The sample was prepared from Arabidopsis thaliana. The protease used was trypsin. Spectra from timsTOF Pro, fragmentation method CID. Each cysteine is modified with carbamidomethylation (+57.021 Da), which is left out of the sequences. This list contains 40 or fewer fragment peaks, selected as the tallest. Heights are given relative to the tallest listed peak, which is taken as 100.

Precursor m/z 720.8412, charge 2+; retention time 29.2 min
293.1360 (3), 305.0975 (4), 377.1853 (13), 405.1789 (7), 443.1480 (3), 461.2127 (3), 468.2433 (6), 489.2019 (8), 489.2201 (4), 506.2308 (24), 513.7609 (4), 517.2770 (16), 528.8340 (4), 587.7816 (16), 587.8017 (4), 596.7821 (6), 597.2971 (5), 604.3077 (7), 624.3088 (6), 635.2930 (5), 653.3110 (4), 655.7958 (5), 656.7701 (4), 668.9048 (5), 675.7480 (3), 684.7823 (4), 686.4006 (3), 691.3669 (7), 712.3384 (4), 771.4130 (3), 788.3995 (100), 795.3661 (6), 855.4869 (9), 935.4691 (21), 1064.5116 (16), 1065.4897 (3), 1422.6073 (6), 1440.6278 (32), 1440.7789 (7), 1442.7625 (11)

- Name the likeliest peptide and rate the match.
  TFQEFPSSPSSAR
Confidence: 99%

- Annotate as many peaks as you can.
  b3 at 377.1853 | int(FQE) at 405.1789 | y9^2 at 468.2433 | b4-NH3 at 489.2019 | b4 at 506.2308 | y5 at 517.2770 | y11-H2O^2 at 587.7816 | y11^2 at 596.7821 | y6 at 604.3077 | b5-H2O at 635.2930 | precursor-NH3^2 at 712.3384 | y8 at 788.3995 | y9 at 935.4691 | y10 at 1064.5116

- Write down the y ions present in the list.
  y5, y6, y8, y9, y10 and y11.

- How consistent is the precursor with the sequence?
  The mass error is -0.2 ppm, as the calculated m/z is 720.8413.

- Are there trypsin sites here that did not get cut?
  No.

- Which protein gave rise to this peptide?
  Protein kinase domain-containing protein (At5g57610, A0A178UE09), residues 251 to 263 (shared; other genes: 1).